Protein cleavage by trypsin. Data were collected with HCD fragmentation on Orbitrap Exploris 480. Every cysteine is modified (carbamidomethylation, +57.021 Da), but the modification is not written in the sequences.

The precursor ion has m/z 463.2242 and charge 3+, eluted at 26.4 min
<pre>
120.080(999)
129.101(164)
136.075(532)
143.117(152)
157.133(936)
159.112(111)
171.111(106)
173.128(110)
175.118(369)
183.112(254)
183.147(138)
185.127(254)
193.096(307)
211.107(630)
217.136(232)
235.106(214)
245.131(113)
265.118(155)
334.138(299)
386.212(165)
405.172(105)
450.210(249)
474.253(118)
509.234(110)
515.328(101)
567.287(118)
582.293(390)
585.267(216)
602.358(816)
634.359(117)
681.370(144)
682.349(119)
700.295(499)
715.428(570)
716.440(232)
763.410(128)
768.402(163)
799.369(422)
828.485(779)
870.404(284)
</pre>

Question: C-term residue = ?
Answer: Arginine, i.e. R.

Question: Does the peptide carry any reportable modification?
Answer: Negative.

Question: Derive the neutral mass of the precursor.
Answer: The calculation (m/z − 1.00728) × 3 returns 1386.651 Da.

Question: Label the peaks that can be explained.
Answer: [(175.12, "y1+ +R"), (585.27, "y5+"), (700.30, "y6+ +D"), (799.37, "y7+ +V"), (870.40, "y8+ +A"), (509.23, "y9++ +F"), (185.13, "b2+ +AI"), (157.13, "a2+"), (334.14, "ADF internal"), (405.17, "ADFA internal"), (120.08, "imm(F)")]

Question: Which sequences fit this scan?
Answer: {"AIADFAVDDTHGR": "99%"}

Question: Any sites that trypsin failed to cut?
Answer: None.

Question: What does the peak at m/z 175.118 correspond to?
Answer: Ion: y1+. m/z: 175.118. Corresponds to the last residue (R), charge 1+.